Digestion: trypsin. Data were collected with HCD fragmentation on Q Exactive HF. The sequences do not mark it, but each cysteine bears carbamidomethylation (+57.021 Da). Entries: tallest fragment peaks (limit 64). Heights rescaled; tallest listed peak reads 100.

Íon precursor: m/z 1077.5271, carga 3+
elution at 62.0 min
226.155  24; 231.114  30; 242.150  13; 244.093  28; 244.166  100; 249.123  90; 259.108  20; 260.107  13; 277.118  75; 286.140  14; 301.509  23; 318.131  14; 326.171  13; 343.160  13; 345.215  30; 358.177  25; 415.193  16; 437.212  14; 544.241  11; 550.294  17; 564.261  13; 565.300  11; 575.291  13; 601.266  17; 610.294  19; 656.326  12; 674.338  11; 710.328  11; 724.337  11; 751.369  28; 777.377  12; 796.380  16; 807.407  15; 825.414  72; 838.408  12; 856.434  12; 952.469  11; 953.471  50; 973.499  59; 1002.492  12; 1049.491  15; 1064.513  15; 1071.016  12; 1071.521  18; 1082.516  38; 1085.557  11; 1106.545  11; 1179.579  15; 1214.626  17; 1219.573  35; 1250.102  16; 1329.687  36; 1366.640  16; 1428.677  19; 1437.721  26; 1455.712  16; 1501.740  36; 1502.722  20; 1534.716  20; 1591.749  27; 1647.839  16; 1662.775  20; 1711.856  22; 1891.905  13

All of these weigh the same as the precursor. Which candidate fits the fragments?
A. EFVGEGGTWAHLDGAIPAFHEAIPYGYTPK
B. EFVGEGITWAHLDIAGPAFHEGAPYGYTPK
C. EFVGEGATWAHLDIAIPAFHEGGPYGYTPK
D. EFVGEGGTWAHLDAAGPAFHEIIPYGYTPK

B.

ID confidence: secure
Assigned peaks:
244.17	y2
345.22	y3
565.30	y5
825.41	y7
953.47	y9
1082.52	y10
1219.57	y11
610.29	y11²⁺
1366.64	y12
1534.72	y14
1591.75	y15
796.38	y15²⁺
1662.78	y16
1002.49	y19²⁺
1071.02	y20²⁺
1106.55	y21²⁺
1250.10	y23²⁺
952.47	y27³⁺
277.12	b2
1455.71	b13
226.16	y2-H2O
807.41	y7-H2O
1064.51	y10-H2O
710.33	y13-H2O²⁺
259.11	b2-H2O
358.18	b3-H2O
415.19	b4-H2O
544.24	b5-H2O
601.27	b6-H2O
249.12	a2
1071.52	prec-H2O³⁺
242.15	int IAG
244.09	int GEG
286.14	int VGE
343.16	int VGEG
437.21	int AHLD